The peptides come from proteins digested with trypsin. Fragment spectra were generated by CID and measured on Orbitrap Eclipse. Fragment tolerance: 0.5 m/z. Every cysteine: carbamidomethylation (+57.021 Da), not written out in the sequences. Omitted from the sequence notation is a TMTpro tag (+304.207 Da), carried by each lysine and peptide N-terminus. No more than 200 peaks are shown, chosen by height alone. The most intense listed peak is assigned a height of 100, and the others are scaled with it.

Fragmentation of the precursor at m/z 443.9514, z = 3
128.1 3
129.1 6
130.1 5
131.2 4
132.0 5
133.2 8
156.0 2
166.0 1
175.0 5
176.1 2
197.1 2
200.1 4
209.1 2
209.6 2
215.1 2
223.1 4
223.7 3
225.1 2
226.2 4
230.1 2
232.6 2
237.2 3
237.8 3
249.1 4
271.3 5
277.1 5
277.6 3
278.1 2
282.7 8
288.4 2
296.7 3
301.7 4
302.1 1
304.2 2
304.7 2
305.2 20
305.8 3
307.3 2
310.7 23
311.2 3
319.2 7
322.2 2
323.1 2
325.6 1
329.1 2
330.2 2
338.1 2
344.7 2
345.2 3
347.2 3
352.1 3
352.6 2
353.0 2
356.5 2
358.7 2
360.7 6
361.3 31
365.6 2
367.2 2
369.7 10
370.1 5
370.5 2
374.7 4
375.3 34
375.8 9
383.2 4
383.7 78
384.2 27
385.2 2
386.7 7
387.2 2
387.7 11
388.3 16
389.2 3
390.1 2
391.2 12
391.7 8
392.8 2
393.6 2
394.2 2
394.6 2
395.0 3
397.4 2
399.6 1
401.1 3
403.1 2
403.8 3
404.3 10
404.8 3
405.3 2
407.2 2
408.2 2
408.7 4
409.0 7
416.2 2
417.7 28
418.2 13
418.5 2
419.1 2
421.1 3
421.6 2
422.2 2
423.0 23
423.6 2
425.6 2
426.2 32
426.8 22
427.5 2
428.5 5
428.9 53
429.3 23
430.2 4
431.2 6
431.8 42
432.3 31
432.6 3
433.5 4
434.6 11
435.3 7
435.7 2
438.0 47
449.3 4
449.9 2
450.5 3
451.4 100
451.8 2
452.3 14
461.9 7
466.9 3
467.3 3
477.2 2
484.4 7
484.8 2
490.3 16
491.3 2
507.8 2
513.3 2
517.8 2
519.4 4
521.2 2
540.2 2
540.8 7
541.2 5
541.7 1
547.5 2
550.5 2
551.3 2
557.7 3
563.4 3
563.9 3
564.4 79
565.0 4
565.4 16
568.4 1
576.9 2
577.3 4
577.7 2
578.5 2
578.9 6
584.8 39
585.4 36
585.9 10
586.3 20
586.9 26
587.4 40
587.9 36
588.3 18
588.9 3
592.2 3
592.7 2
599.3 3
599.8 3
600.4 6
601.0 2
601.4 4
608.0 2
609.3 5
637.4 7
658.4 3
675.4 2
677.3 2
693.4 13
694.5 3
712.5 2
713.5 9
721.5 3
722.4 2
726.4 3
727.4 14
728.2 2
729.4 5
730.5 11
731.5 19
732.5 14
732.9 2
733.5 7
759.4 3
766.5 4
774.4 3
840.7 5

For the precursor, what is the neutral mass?
From (m/z − 1.00728) × 3 we get 1328.832 Da.

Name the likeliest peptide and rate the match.
GAGYLIK (high, 85%)

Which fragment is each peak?
282.7 [y2 2+] | 383.7 [b5 2+] | 438.0 [precursor-H2O 3+] | 451.4 [y1] | 490.3 [b3] | 491.3 [b3 isotope] | 564.4 [y2] | 766.5 [b5]